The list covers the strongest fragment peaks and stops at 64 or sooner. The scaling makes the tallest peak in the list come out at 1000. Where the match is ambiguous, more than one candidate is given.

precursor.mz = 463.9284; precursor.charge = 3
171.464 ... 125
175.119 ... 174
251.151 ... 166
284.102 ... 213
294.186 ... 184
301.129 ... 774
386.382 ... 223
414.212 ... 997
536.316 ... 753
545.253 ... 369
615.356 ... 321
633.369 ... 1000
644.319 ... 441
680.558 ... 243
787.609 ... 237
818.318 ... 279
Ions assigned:
175.119	y1+
251.151	internal-HL
301.129	b2+
414.212	b3+
536.316	y4+
545.253	b4+
615.356	y5-H2O+
633.369	y5+
644.319	b5+
Peptide: YHLMVLPTFLR [secure]
Calculated mass: 1388.7639 Da
Intensity explained: 77%
Bond coverage: 7 of 10
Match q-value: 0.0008
Specificity: one end was not made by the enzyme

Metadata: organism=Arabidopsis thaliana. Protease for the digest: trypsin.